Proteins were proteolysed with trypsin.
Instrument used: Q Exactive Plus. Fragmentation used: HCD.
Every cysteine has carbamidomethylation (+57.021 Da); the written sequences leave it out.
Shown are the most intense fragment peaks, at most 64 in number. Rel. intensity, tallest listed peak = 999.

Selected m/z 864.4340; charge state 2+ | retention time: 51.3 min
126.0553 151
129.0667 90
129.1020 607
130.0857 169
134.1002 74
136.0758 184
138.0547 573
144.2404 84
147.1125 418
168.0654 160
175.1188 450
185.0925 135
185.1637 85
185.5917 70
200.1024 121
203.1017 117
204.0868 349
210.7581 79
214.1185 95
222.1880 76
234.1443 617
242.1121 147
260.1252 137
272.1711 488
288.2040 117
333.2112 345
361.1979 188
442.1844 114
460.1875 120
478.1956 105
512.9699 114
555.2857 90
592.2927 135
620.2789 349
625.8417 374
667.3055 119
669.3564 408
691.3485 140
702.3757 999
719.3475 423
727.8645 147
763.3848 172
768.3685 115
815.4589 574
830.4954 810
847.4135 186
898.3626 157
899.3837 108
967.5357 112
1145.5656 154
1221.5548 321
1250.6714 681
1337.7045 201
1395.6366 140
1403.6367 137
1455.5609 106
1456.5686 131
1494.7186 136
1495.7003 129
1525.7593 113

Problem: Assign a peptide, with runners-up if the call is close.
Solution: TTGMSPEGHPTSLVVSK, probability 99%

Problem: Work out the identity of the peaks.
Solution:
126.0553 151 none
129.0667 90 none
129.1020 607 y1-H2O
130.0857 169 y1-NH3
134.1002 74 none
136.0758 184 none
138.0547 573 none
144.2404 84 none
147.1125 418 y1
168.0654 160 none
175.1188 450 none
185.0925 135 b2-H2O
185.1637 85 none
185.5917 70 none
200.1024 121 none
203.1017 117 b2
204.0868 349 none
210.7581 79 none
214.1185 95 none
222.1880 76 none
234.1443 617 y2
242.1121 147 b3-H2O
260.1252 137 b3
272.1711 488 none
288.2040 117 none
333.2112 345 y3
361.1979 188 none
442.1844 114 none
460.1875 120 b5-H2O
478.1956 105 b5
512.9699 114 none
555.2857 90 none
592.2927 135 none
620.2789 349 none
625.8417 374 y12++
667.3055 119 none
669.3564 408 y13++
691.3485 140 none
702.3757 999 none
719.3475 423 none
727.8645 147 none
763.3848 172 y15++
768.3685 115 none
815.4589 574 none
830.4954 810 y8
847.4135 186 none
898.3626 157 b9
899.3837 108 none
967.5357 112 none
1145.5656 154 none
1221.5548 321 none
1250.6714 681 y12
1337.7045 201 y13
1395.6366 140 none
1403.6367 137 none
1455.5609 106 none
1456.5686 131 none
1494.7186 136 b15
1495.7003 129 none
1525.7593 113 y15

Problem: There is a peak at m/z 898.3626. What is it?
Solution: The signal at m/z 898.3626 corresponds to b9, namely the first 9 residues (TTGMSPEGH), charge 1+.

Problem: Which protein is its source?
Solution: Protein FAM234B (Fam234b, Q8BYI8), residues 565 to 581.

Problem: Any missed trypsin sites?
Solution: It has none.